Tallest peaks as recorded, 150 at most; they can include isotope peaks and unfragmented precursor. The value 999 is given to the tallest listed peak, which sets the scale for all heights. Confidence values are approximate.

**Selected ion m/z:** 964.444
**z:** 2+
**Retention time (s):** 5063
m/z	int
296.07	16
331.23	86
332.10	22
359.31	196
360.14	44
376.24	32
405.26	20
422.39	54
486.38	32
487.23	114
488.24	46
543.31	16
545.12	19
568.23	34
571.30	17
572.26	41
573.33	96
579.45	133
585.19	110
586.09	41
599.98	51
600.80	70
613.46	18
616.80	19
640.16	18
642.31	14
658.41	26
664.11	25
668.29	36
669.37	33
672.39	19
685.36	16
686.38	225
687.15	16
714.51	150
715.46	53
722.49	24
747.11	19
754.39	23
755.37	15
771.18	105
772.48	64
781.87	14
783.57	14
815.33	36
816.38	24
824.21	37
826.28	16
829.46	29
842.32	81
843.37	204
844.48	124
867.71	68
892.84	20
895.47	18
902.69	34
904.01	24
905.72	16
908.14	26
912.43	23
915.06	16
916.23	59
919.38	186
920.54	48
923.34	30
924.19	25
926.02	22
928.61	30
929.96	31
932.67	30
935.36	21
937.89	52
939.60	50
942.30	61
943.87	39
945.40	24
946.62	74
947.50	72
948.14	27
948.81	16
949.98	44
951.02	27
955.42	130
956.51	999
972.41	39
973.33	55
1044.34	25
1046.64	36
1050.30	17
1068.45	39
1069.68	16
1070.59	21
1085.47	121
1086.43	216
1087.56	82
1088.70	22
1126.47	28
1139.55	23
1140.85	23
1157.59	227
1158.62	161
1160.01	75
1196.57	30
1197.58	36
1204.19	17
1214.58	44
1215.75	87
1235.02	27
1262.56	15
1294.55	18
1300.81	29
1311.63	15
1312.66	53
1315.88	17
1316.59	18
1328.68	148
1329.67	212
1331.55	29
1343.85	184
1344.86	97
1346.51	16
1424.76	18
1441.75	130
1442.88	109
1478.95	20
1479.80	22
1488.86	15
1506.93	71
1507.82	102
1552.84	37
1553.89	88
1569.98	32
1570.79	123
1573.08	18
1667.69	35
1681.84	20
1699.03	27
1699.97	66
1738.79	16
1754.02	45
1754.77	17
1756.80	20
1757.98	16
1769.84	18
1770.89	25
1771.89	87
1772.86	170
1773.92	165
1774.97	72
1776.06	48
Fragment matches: 331.23 -> a1; 359.31 -> b1; 360.14 -> b1+i; 405.26 -> y3-NH3; 487.23 -> b2; 488.24 -> b2+i; 568.23 -> y4-NH3; 572.26 -> a3; 585.19 -> y4; 586.09 -> y4+i; 686.38 -> a4; 714.51 -> b4; 715.46 -> b4+i; 754.39 -> y5-NH3; 755.37 -> y5-NH3+i; 771.18 -> y5; 842.32 -> y6; 843.37 -> b5; 844.48 -> b5+i; 956.51 -> y7; 972.41 -> b6; 1085.47 -> y8; 1086.43 -> b7; 1087.56 -> b7+i; 1139.55 -> b8-H2O; 1157.59 -> b8; 1158.62 -> b8+i; 1196.57 -> y9-H2O; 1197.58 -> y9-NH3; 1214.58 -> y9; 1328.68 -> y10; 1343.85 -> b9; 1344.86 -> b9+i; 1441.75 -> y11; 1442.88 -> y11+i; 1506.93 -> b10
First choice: (+229.16)-EQLNEENAWYC(+57.02)SR
Est. probability: 99%
Mods: a TMT 6/10/11-plex tag on the N-terminus and carbamidomethylation on C11
Elemental formula: C79[13C]4H123N22[15N]O28S
Explained intensity: 49%
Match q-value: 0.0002
Protein: ubiquitinyl hydrolase 1 (PAPYR_5347, A0ABQ8UNC9)
Location: 829-841
Organism: Paratrimastix pyriformis
Residues whose order the peaks leave open: C11-R13

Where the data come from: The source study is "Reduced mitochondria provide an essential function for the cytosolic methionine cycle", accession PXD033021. The sample was taken from Paratrimastix pyriformis. Enzyme used for proteolysis: trypsin. Note that the data were acquired on Orbitrap Fusion with CID fragmentation. The fragment scans are low resolution (about ±0.5 m/z).